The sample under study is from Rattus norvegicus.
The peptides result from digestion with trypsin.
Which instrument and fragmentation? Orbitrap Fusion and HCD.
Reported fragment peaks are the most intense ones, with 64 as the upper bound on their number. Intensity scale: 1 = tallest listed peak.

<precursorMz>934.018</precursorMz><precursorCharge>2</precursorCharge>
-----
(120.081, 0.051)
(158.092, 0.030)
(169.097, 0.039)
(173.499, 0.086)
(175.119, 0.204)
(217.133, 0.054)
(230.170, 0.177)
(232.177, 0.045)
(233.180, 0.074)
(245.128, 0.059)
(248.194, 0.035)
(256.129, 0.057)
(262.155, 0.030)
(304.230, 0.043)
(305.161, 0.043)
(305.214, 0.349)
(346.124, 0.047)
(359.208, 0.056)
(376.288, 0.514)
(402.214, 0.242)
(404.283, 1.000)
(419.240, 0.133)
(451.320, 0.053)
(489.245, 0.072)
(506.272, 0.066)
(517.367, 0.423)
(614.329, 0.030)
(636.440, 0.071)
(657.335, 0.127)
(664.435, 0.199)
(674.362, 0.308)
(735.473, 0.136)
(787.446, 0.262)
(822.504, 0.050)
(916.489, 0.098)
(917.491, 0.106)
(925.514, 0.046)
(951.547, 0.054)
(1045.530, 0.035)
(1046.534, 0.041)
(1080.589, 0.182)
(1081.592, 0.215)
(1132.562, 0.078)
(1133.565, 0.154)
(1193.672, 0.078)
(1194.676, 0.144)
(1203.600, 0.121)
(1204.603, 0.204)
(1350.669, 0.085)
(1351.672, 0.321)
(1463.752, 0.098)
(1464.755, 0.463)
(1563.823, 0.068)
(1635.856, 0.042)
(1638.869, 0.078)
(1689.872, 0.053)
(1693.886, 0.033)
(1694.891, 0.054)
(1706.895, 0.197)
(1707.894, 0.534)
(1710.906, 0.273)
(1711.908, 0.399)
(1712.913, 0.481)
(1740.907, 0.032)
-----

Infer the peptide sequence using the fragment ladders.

The neutral mass is 1866.021 Da for the 2+ precursor at m/z 934.018.

y fragments, read from the C-terminus, starting with one water and one proton (19.018):
y1 175.119: +156.101 = R
y3 419.240: +244.121 = perhaps F + P, or L/I + M (order unknown)
y4 506.272: +87.032 = S
y6 674.362: +168.090 = perhaps A + P (order unknown)
y7 787.446: +113.084 = L/I
y8 916.489: +129.043 = E
y9 1045.530: +129.041 = E
y10 1132.562: +87.032 = S
y11 1203.600: +71.038 = A
y12 1350.669: +147.069 = F
y13 1463.752: +113.083 = L/I
Step from the final y ion to the whole peptide (MH+): 403.28 = V with the terminal +304.21

b series from the N-terminal end, starting value H+ (1.007):
b1 404.283: +403.276 = V with the terminal +304.21
b2 517.367: +113.084 = L/I
b3 664.435: +147.068 = F
b4 735.473: +71.038 = A
b5 822.504: +87.031 = S
b6 951.547: +129.043 = E
b7 1080.589: +129.042 = E
b8 1193.672: +113.083 = L/I

Combined: (tmtpro)-VLFASEEL[gap 168.090]S[gap 244.121]R. These steps give only the mass of each gap. Each L may be isoleucine.

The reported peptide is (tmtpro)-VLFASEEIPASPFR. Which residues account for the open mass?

168.090: PA, 168.090 by calculation
244.121: PF, 244.121 by calculation
Its calculated mass is 1866.021 Da, and the precursor gives 1866.021.

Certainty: 0.99
Fragment assignments: 175.119 y1, 419.240 y3, 506.272 y4, 674.362 y6, 787.446 y7, 916.489 y8, 1045.530 y9, 1132.562 y10, 1203.600 y11, 1350.669 y12, 1463.752 y13, 404.283 b1, 517.367 b2, 664.435 b3, 735.473 b4, 822.504 b5, 951.547 b6, 1080.589 b7, 1193.672 b8, 158.092 y1-NH3, 305.161 y2-NH3, 402.214 y3-NH3, 489.245 y4-NH3, 657.335 y6-NH3, 376.288 a1, 636.440 a3, 169.097 int. PA, 217.133 int. PF-CO, 245.128 int. PF, 256.129 int. PAS, 346.124 int. SEE, 120.081 Imm-F, 305.214 whole tag, 917.491 y8 isotope, 1046.534 y9 isotope, 1081.592 b7 isotope